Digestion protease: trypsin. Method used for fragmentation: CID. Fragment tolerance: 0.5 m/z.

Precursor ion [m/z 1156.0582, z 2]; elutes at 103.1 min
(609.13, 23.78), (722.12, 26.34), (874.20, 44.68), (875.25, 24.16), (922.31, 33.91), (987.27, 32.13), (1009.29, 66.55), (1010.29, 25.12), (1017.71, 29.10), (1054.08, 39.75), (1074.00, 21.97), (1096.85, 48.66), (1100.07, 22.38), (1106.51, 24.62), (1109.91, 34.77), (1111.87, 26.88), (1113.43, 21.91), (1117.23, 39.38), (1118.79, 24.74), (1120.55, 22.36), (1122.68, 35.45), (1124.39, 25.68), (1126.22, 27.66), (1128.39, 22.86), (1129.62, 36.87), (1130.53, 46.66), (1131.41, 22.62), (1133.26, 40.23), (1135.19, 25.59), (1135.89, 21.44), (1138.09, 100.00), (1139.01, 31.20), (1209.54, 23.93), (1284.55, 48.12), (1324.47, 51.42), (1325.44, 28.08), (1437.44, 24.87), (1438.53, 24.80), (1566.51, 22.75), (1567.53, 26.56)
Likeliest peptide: [+57.0215]-VC[+57.0215]SIDLEIDSLSSLLDDMTK
Chance of being right: 0.20
Close rivals: VC[+57.0215]SID[+57.0215]LEIDSLSSLLDDMTK, 0.05
Observed mass: 2310.102 Da
Labelled peaks, assuming the first:
(609.13, 23.78) [y5], (722.12, 26.34) [y6], (874.20, 44.68) [b7], (875.25, 24.16) [b7 M+1], (922.31, 33.91) [y8], (987.27, 32.13) [b8], (1009.29, 66.55) [y9], (1010.29, 25.12) [y9 M+1], (1017.71, 29.10) [?], (1054.08, 39.75) [?], (1074.00, 21.97) [?], (1096.85, 48.66) [?], (1100.07, 22.38) [?], (1106.51, 24.62) [?], (1109.91, 34.77) [?], (1111.87, 26.88) [?], (1113.43, 21.91) [?], (1117.23, 39.38) [?], (1118.79, 24.74) [?], (1120.55, 22.36) [?], (1122.68, 35.45) [?], (1124.39, 25.68) [?], (1126.22, 27.66) [?], (1128.39, 22.86) [?], (1129.62, 36.87) [?], (1130.53, 46.66) [?], (1131.41, 22.62) [?], (1133.26, 40.23) [?], (1135.19, 25.59) [?], (1135.89, 21.44) [?], (1138.09, 100.00) [?], (1139.01, 31.20) [?], (1209.54, 23.93) [y11], (1284.55, 48.12) [?], (1324.47, 51.42) [y12], (1325.44, 28.08) [y12 M+1], (1437.44, 24.87) [y13], (1438.53, 24.80) [y13 M+1], (1566.51, 22.75) [y14], (1567.53, 26.56) [y14 M+1]